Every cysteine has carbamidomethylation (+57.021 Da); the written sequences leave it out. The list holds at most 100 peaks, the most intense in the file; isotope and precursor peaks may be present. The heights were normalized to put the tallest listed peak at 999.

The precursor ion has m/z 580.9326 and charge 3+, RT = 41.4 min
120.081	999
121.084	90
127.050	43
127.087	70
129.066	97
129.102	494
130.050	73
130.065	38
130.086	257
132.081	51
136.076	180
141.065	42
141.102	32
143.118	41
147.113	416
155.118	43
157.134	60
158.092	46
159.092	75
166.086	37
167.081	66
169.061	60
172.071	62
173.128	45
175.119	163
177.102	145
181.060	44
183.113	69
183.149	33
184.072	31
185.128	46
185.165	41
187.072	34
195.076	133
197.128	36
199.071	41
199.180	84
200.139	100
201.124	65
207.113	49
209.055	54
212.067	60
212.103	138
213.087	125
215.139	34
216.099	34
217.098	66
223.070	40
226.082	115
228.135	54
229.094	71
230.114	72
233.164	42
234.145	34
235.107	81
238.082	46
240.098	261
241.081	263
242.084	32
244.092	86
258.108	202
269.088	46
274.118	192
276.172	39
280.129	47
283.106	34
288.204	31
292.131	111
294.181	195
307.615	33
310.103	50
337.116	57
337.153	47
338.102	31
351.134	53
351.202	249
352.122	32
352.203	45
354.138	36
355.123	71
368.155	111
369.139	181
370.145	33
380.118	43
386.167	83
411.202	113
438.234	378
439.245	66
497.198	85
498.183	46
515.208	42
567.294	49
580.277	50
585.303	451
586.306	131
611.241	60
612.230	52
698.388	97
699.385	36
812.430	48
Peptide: QEQENEGNNIFSGFK [0.99]
Chemical formula: C74H109N21O28
Theoretical neutral mass: 1739.7751 Da
Matched intensity: 66%
Backbone bonds with an ion: 10 of 14
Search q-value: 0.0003
Observed mass: 1739.776 Da
Fragment annotation:
147.113  y1
294.181  y2
351.202  y3
438.234  y4
585.303  y5
698.388  y6
812.430  y7
258.108  b2
386.167  b3
515.208  b4
129.102  y1-H2O
130.086  y1-NH3
276.172  y2-H2O
567.294  y5-H2O
240.098  b2-H2O
241.081  b2-NH3
368.155  b3-H2O
369.139  b3-NH3
497.198  b4-H2O
498.183  b4-NH3
611.241  b5-H2O
612.230  b5-NH3
230.114  a2
169.061  int EG-H2O
172.071  int GN
187.072  int EG
200.139  int NI-CO
207.113  int FS-CO
216.099  int EN-CO
217.098  int FS-H2O
226.082  int EN-H2O
228.135  int NI
229.094  int NN
235.107  int FS
244.092  int EN
274.118  int FSG-H2O
292.131  int FSG
120.081  imm. F
121.084  imm. F iso1
242.084  b2-NH3 iso1
352.203  y3 iso1
370.145  b3-NH3 iso1
586.306  y5 iso1
699.385  y6 iso1

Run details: The peptides come from proteins digested with trypsin. Fragmentation type: HCD.